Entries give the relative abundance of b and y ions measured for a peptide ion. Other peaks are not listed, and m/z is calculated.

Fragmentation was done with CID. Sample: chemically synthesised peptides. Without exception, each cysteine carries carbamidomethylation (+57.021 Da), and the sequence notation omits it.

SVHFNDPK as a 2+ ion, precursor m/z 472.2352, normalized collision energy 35
m/z:147.113 ab:26 id:y1; m/z:187.108 ab:4 id:b2; m/z:236.121 ab:2 id:b4^2
m/z:237.121 ab:2 id:y4^2; m/z:244.166 ab:581 id:y2; m/z:293.143 ab:1 id:b5^2
m/z:324.167 ab:44 id:b3; m/z:359.193 ab:5 id:y3; m/z:379.185 ab:230 id:y6^2
m/z:399.182 ab:6 id:b7^2; m/z:585.278 ab:8 id:b5; m/z:620.304 ab:59 id:y5
m/z:700.305 ab:999 id:b6; m/z:757.363 ab:38 id:y6; m/z:797.358 ab:31 id:b7
m/z:856.431 ab:1 id:y7

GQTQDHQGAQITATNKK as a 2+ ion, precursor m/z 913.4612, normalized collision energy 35
m/z:452.267 ab:63 id:y8^2; m/z:490.298 ab:136 id:y4; m/z:561.336 ab:76 id:y5
m/z:648.855 ab:649 id:y12^2; m/z:662.383 ab:850 id:y6; m/z:667.279 ab:690 id:b6
m/z:668.816 ab:144 id:b13^2; m/z:770.397 ab:225 id:y14^2; m/z:775.467 ab:460 id:y7
m/z:776.361 ab:252 id:b15^2; m/z:795.338 ab:336 id:b7; m/z:820.921 ab:514 id:y15^2
m/z:840.408 ab:159 id:b16^2; m/z:974.563 ab:81 id:y9; m/z:1031.584 ab:999 id:y10
m/z:1051.455 ab:322 id:b10; m/z:1159.643 ab:335 id:y11; m/z:1164.539 ab:450 id:b11
m/z:1265.587 ab:648 id:b12; m/z:1296.702 ab:666 id:y12

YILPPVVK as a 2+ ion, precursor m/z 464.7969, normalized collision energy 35
m/z:147.113 ab:65 id:y1; m/z:246.181 ab:144 id:y2; m/z:270.181 ab:11 id:y5^2
m/z:277.155 ab:480 id:b2; m/z:326.723 ab:45 id:y6^2; m/z:345.250 ab:83 id:y3
m/z:383.265 ab:17 id:y7^2; m/z:390.239 ab:169 id:b3; m/z:442.302 ab:84 id:y4
m/z:487.292 ab:15 id:b4; m/z:539.355 ab:333 id:y5; m/z:584.344 ab:11 id:b5
m/z:652.439 ab:999 id:y6; m/z:683.413 ab:22 id:b6; m/z:765.523 ab:49 id:y7
m/z:782.481 ab:55 id:b7

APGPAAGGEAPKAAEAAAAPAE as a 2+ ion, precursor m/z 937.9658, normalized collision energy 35
m/z:316.150 ab:303 id:y3; m/z:323.171 ab:34 id:b4; m/z:387.187 ab:122 id:y4
m/z:394.208 ab:65 id:b5; m/z:458.225 ab:16 id:y5; m/z:465.246 ab:66 id:b6
m/z:500.259 ab:2 id:y11^2; m/z:502.762 ab:2 id:b12^2; m/z:522.267 ab:29 id:b7
m/z:529.262 ab:24 id:y6; m/z:538.280 ab:19 id:b13^2; m/z:548.785 ab:1 id:y12^2
m/z:573.799 ab:15 id:b14^2; m/z:579.289 ab:19 id:b8; m/z:600.299 ab:21 id:y7
m/z:638.320 ab:40 id:b15^2; m/z:648.825 ab:3 id:y14^2; m/z:673.839 ab:73 id:b16^2
m/z:705.847 ab:1 id:y16^2; m/z:708.331 ab:387 id:b9; m/z:709.357 ab:160 id:b17^2
m/z:729.341 ab:13 id:y8; m/z:741.365 ab:3 id:y17^2; m/z:744.876 ab:311 id:b18^2
m/z:776.884 ab:1 id:y18^2; m/z:779.368 ab:553 id:b10; m/z:780.394 ab:885 id:b19^2
m/z:800.378 ab:8 id:y9; m/z:825.410 ab:21 id:y19^2; m/z:828.921 ab:79 id:b20^2
m/z:853.921 ab:86 id:y20^2; m/z:864.439 ab:178 id:b21^2; m/z:871.416 ab:4 id:y10
m/z:876.421 ab:34 id:b11; m/z:902.447 ab:57 id:y21^2; m/z:999.511 ab:5 id:y11
m/z:1004.516 ab:104 id:b12; m/z:1075.553 ab:108 id:b13; m/z:1096.563 ab:146 id:y12
m/z:1146.590 ab:121 id:b14; m/z:1167.600 ab:100 id:y13; m/z:1275.633 ab:114 id:b15
m/z:1296.643 ab:12 id:y14; m/z:1346.670 ab:98 id:b16; m/z:1353.664 ab:31 id:y15
m/z:1410.686 ab:97 id:y16; m/z:1417.707 ab:154 id:b17; m/z:1481.723 ab:29 id:y17
m/z:1488.744 ab:273 id:b18; m/z:1552.760 ab:4 id:y18; m/z:1559.781 ab:999 id:b19
m/z:1649.813 ab:5 id:y19; m/z:1706.834 ab:17 id:y20; m/z:1727.871 ab:1 id:b21

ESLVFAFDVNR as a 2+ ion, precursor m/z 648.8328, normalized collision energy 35
m/z:217.082 ab:16 id:b2; m/z:289.162 ab:48 id:y2; m/z:325.666 ab:4 id:y5^2
m/z:330.166 ab:70 id:b3; m/z:361.185 ab:5 id:y6^2; m/z:388.230 ab:194 id:y3
m/z:429.234 ab:166 id:b4; m/z:434.719 ab:27 id:y7^2; m/z:484.253 ab:56 id:y8^2
m/z:503.257 ab:268 id:y4; m/z:540.795 ab:63 id:y9^2; m/z:576.303 ab:119 id:b5
m/z:584.311 ab:46 id:y10^2; m/z:721.363 ab:504 id:y6; m/z:794.408 ab:58 id:b7
m/z:868.431 ab:999 id:y7; m/z:909.435 ab:46 id:b8; m/z:967.500 ab:248 id:y8
m/z:1008.504 ab:37 id:b9; m/z:1080.584 ab:35 id:y9; m/z:1122.547 ab:18 id:b10
m/z:1167.616 ab:9 id:y10

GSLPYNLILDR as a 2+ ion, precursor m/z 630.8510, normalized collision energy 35
m/z:258.145 ab:18 id:b3; m/z:290.146 ab:31 id:y2; m/z:355.198 ab:6 id:b4
m/z:372.224 ab:1 id:y6^2; m/z:403.230 ab:96 id:y3; m/z:502.282 ab:999 id:y8^2
m/z:516.314 ab:81 id:y4; m/z:518.261 ab:14 id:b5; m/z:558.824 ab:211 id:y9^2
m/z:602.340 ab:22 id:y10^2; m/z:743.441 ab:40 id:y6; m/z:745.388 ab:26 id:b7
m/z:858.472 ab:35 id:b8; m/z:906.504 ab:31 id:y7; m/z:971.556 ab:20 id:b9
m/z:1003.557 ab:469 id:y8; m/z:1086.583 ab:16 id:b10; m/z:1116.641 ab:4 id:y9

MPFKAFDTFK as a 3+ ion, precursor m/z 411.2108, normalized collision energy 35
m/z:147.113 ab:3 id:y1; m/z:198.118 ab:1 id:y3^2; m/z:229.101 ab:3 id:b2
m/z:252.636 ab:1 id:b4^2; m/z:255.632 ab:1 id:y4^2; m/z:288.154 ab:1 id:b5^2
m/z:294.181 ab:1 id:y2; m/z:329.166 ab:2 id:y5^2; m/z:361.688 ab:6 id:b6^2
m/z:364.684 ab:4 id:y6^2; m/z:376.169 ab:2 id:b3; m/z:395.229 ab:96 id:y3
m/z:419.202 ab:2 id:b7^2; m/z:428.732 ab:7 id:y7^2; m/z:469.726 ab:1 id:b8^2
m/z:502.266 ab:59 id:y8^2; m/z:504.264 ab:6 id:b4; m/z:510.256 ab:13 id:y4
m/z:543.260 ab:6 id:b9^2; m/z:550.792 ab:999 id:y9^2; m/z:575.301 ab:1 id:b5
m/z:657.324 ab:5 id:y5; m/z:722.369 ab:1 id:b6; m/z:728.361 ab:14 id:y6
m/z:837.396 ab:1 id:b7; m/z:856.456 ab:10 id:y7; m/z:938.444 ab:1 id:b8
m/z:1003.525 ab:1 id:y8

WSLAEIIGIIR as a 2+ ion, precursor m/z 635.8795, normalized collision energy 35
m/z:274.119 ab:50 id:b2; m/z:288.203 ab:129 id:y2; m/z:387.203 ab:64 id:b3
m/z:401.287 ab:292 id:y3; m/z:407.263 ab:62 id:y7^2; m/z:458.240 ab:751 id:b4
m/z:458.309 ab:751 id:y4; m/z:499.324 ab:133 id:y9^2; m/z:571.393 ab:720 id:y5
m/z:587.282 ab:404 id:b5; m/z:684.477 ab:497 id:y6; m/z:700.366 ab:143 id:b6
m/z:813.451 ab:792 id:b7; m/z:813.519 ab:792 id:y7; m/z:870.472 ab:100 id:b8
m/z:884.556 ab:999 id:y8; m/z:983.556 ab:146 id:b9; m/z:997.640 ab:421 id:y9
m/z:1084.672 ab:247 id:y10; m/z:1096.640 ab:105 id:b10